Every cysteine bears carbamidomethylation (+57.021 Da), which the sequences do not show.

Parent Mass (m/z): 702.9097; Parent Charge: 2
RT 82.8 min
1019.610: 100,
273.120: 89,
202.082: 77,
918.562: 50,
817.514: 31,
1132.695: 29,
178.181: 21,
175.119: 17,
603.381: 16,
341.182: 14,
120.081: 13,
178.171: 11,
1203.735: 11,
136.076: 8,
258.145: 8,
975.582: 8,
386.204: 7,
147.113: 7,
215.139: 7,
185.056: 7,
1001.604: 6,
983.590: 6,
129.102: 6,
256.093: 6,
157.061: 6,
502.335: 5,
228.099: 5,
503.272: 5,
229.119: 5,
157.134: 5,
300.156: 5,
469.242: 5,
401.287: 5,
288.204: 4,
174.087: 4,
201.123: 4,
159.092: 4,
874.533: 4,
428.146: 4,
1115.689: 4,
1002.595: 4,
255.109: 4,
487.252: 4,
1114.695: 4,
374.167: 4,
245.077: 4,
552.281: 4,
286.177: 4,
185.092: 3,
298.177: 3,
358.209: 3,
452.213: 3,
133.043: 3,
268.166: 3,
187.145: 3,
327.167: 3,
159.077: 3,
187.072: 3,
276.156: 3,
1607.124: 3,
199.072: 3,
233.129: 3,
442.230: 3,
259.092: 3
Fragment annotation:
- 1019.610: y9
- 273.120: b3
- 202.082: b2
- 918.562: y8
- 817.514: y7
- 1132.695: y10
- 175.119: y1
- 603.381: y5
- 1203.735: y11
- 386.204: b4
- 215.139: int(LT)
- 185.056: b2-NH3
- 1001.604: y9-H2O
- 256.093: b3-NH3
- 502.335: y4
- 469.242: b5-H2O
- 401.287: y3
- 288.204: y2
- 174.087: a2
- 255.109: b3-H2O
- 487.252: b5
- 286.177: int(ALT)
- 358.209: a4
- 268.166: int(ALT-H2O)
- 187.145: int(LT-CO)
Suggested sequence: SNALTTLTTTILR (99%)
Mods: none; Bond coverage: 10 of 12; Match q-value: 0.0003; From protein: CD81 antigen (Cd81, P35762); Position in protein: 159-171; Observed mass: 1403.805 Da; Cleavage: one end was not made by the enzyme

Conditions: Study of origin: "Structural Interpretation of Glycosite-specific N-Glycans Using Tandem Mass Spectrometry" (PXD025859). Digestion protease: trypsin. Recorded with HCD fragmentation (instrument: Orbitrap Fusion Lumos).